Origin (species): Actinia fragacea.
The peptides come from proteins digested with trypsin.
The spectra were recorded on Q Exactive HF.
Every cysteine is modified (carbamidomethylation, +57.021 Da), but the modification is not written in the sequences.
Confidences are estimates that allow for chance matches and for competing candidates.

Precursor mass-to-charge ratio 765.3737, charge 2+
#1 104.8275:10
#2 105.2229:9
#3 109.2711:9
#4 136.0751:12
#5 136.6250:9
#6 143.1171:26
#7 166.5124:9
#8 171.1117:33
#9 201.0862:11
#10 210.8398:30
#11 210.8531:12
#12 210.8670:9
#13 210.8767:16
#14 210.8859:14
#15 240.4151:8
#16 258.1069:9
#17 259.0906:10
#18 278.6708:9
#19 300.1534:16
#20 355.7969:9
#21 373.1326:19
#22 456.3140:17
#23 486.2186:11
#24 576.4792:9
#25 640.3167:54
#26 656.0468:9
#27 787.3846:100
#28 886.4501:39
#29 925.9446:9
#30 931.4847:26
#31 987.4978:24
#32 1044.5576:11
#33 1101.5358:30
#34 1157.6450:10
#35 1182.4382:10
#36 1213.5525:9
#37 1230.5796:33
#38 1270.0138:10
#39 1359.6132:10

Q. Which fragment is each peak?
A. 640.32 y5, 787.38 y6 +F, 886.45 y7 +V, 987.50 y8 +T, 1101.54 y9 +N, 1230.58 y10 +E, 1359.61 y11 +E, 171.11 b2 +VA, 300.15 b3 +E, 1213.55 y10-NH3, 143.12 a2, 201.09 int AE, 259.09 int EE, 373.13 int EEN

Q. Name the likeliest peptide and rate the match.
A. VAEENTVFGFFNR
Confidence in the match: confident, 99%
Competing matches: none close

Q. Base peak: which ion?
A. m/z 787.3846 = y6; the last 6 residues (FGFFNR), charge 1+.